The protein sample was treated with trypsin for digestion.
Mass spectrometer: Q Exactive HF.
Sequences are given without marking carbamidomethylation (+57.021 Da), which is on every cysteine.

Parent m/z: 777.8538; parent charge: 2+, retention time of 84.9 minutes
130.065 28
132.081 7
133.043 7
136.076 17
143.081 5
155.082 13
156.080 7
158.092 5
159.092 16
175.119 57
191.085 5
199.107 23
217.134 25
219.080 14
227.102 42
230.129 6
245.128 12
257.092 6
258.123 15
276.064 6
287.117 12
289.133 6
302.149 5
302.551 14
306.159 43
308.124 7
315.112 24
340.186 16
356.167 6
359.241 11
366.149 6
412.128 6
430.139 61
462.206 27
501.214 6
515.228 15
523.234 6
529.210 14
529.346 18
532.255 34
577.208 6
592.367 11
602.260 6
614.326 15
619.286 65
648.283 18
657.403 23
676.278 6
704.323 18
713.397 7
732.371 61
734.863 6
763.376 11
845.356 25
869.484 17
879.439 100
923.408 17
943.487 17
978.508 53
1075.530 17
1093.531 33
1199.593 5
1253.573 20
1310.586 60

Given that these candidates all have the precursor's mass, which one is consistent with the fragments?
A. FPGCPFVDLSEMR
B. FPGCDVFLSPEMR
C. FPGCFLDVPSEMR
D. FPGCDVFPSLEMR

Choose B, FPGCDVFLSPEMR. The counts of b and y ions that match are 8 for A, 15 for B, 9 for C and 13 for D.

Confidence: 90%
Explained peaks:
* 133.043 = immonium C(cam)
* 155.082 = PG internal
* 158.092 = y1-17
* 175.119 = y1
* 199.107 = PE-28 internal
* 217.134 = a2
* 227.102 = PE internal
* 245.128 = b2
* 276.064 = CD internal
* 289.133 = y2-17
* 302.149 = b3
* 306.159 = y2
* 315.112 = PGC internal
* 430.139 = PGCD internal
* 515.228 = y4-17
* 529.210 = PGCDV internal
* 532.255 = y4
* 577.208 = b5
* 602.260 = y5-17
* 619.286 = y5
* 648.283 = a6
* 676.278 = b6
* 704.323 = y12^2
* 732.371 = y6
* 879.439 = y7
* 978.508 = y8
* 1075.530 = y9-18
* 1093.531 = y9
* 1253.573 = y10
* 1310.586 = y11